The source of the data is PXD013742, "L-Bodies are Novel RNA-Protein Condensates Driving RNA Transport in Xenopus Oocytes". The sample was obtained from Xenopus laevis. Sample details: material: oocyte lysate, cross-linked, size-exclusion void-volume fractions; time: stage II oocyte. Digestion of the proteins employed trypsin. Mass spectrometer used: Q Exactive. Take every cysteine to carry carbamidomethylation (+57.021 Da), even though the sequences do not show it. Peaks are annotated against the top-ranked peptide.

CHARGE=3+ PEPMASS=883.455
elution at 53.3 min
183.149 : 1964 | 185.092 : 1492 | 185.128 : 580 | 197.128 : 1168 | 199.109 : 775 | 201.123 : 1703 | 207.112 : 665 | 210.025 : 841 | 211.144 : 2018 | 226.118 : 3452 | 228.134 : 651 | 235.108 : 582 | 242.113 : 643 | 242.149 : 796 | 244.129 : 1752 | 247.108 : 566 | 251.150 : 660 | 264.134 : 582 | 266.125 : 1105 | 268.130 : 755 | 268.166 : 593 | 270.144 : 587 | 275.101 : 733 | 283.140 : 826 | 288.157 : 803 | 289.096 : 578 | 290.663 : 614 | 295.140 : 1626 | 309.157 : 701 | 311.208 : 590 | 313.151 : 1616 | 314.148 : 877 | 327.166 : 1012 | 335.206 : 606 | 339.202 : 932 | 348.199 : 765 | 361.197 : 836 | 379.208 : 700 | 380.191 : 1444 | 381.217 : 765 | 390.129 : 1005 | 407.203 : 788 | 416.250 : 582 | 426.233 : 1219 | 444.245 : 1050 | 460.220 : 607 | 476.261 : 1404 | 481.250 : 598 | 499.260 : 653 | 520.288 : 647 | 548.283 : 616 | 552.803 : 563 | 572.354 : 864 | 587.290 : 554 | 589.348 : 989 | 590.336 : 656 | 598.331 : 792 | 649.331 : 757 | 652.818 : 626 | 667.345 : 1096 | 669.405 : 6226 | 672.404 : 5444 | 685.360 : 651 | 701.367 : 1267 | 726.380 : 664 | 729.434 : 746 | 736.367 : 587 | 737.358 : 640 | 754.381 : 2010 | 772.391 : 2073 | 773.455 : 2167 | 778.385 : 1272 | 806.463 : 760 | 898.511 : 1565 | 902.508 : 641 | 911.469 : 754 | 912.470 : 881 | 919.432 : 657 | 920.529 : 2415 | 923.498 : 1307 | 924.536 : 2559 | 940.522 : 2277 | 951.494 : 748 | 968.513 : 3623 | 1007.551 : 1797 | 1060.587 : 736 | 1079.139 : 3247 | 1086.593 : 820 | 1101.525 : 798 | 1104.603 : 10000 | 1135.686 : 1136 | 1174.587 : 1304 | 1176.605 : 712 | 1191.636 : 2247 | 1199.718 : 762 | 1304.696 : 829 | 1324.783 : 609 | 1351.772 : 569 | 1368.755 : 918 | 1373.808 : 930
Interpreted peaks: y_6 672.404, y_7 773.455, y_9 1007.551, y_10 1104.603, y_10++ 552.803, y_11 1191.636, y_13++ 726.380, b_3 244.129, b_5 444.245, y_8-H2O 902.508, y_10-H2O 1086.593, b_3-H2O 226.118, b_4-H2O 339.202, b_5-H2O 426.233, a_5 416.250, int(SPG) 242.113, int(SLS-H2O) 270.144, int(GPGA) 283.140, int(SLS) 288.157, int(PGPG) 309.157, int(PGAS) 313.151, int(PGPGA) 380.191
Peptide: GVSLSPGPGASVTSM[Oxidation]LSPSFTPTSVIR
ID confidence: 90%
Not ruled out: none found
Matched intensity: 32% | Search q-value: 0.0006 | Organism: Xenopus laevis | Neutral mass: 2647.343 Da